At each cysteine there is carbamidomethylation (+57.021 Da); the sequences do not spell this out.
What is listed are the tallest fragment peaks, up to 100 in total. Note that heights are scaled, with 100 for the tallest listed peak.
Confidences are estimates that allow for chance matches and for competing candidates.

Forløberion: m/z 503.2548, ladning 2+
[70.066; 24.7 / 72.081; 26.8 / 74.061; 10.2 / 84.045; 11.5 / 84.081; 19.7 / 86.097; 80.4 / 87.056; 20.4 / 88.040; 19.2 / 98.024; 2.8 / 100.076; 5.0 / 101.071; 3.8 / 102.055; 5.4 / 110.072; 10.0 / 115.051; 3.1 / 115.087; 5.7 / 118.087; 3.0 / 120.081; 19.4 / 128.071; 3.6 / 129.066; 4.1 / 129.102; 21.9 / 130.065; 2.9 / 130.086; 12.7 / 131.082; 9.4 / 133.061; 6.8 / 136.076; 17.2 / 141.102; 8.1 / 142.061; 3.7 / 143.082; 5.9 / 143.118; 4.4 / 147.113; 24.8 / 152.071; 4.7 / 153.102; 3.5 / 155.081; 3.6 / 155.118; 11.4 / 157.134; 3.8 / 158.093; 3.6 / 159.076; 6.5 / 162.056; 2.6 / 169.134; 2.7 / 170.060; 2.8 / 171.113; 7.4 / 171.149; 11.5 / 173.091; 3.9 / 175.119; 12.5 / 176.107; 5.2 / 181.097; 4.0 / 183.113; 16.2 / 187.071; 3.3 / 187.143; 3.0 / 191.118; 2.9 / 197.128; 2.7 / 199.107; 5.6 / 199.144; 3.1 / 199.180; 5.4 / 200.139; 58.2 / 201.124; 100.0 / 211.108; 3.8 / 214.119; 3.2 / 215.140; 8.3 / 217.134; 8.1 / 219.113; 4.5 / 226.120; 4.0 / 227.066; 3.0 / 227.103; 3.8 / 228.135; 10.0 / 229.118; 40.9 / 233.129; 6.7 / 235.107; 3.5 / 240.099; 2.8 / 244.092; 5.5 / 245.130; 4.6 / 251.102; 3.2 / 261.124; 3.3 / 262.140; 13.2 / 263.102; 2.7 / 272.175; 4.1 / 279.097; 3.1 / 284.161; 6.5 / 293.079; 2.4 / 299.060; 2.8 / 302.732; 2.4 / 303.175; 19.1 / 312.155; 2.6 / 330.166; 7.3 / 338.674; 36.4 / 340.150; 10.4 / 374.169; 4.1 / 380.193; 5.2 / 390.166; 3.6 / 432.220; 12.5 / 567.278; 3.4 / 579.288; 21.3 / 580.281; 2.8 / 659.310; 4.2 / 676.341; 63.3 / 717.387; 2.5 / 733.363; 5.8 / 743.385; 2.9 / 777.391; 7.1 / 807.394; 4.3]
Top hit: DLTPFEQR (99%)
PTMs: none
Elemental formula: C44H68N12O15
Share of listed intensity explained: 53%
Protein: AO13 ankyrin (unc-44, Q17343)
Protein positions: 1486-1493
Species: Caenorhabditis elegans
Residues whose order the peaks leave open: D1-L2
Annotated peaks:
70.066: immonium P
74.061: immonium T
84.045: immonium E-H2O
86.097: immonium L/I
88.040: a1
101.071: immonium Q
102.055: immonium E
120.081: immonium F
158.093: y1-NH3
171.113: TP-CO internal
175.119: y1
181.097: TP-H2O internal
187.143: LT-CO internal
197.128: LT-H2O internal
199.107: TP internal
201.124: a2
211.108: b2-H2O
215.140: LT internal
217.134: PF-CO internal
229.118: b2
245.130: PF internal
303.175: y2
312.155: b3-H2O
330.166: b3
338.674: y5++
374.169: PFE internal
380.193: y6-H2O++
432.220: y3
579.288: y4
659.310: y5-NH3
676.341: y5
777.391: y6

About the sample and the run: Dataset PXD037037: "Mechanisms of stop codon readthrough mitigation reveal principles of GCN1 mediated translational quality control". The study covers Caenorhabditis elegans and Homo sapiens. Peptides were generated by digestion with trypsin. Setup: Q Exactive HF, HCD.